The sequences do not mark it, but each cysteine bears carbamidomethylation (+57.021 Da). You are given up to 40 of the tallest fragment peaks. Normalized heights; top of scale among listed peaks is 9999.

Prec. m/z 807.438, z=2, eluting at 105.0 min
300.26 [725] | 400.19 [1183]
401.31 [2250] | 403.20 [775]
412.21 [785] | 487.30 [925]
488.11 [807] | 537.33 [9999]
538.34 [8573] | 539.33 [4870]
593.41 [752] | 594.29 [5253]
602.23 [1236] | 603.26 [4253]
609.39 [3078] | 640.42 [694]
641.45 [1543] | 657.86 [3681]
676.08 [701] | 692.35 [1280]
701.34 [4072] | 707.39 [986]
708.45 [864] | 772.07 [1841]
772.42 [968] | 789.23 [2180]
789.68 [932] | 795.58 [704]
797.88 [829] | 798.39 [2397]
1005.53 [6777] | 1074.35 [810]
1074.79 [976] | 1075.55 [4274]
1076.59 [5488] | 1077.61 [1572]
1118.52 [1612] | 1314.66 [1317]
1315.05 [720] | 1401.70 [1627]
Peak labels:
  1005.53 y9
  1118.52 y10 +L
  1314.66 y12 +PV
  657.86 y12++
  1401.70 y13 +S
  701.34 y13++
  300.26 b3 +VLS
  609.39 b6 +PVL
  692.35 y13-H2O++
  798.39 precursor-H2O++
Leading candidate: VLSPVLPEAAEVFDK
ID confidence: 0.90
Modified residues: none
Elemental formula: C75H120N16O23
Calculated monoisotopic mass: 1612.8712 Da
Explained intensity: 28%
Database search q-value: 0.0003
Protein match: Protoporphyrinogen oxidase (AB1Y20_010338, A0AB34K745)
Protein positions: 386-400
Taxon: Prymnesium parvum
Measured neutral mass: 1612.861 Da
Order not fixed by the main ion series: V1-L2, P4-V5, P7-K15

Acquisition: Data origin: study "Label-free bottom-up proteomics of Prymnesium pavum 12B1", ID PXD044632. Taxon: Prymnesium parvum. Lyophilized cells lysed in urea/SDS buffer, sonicated, reduced (DTT), alkylated (IAA), trypsin digested; nanoLC C18 (150 mm) 183-min gradient, Orbitrap Fusion positive mode, data-dependent HCD with ion-trap MS2. Conditions of this sample: strain: 12B1; material: lyophilized cell pellet; extract: tryptic peptides (urea/SDS lysate). Digested with trypsin. Instrument = Orbitrap Fusion; fragmentation = CID. Fragment tolerance: 0.5 m/z.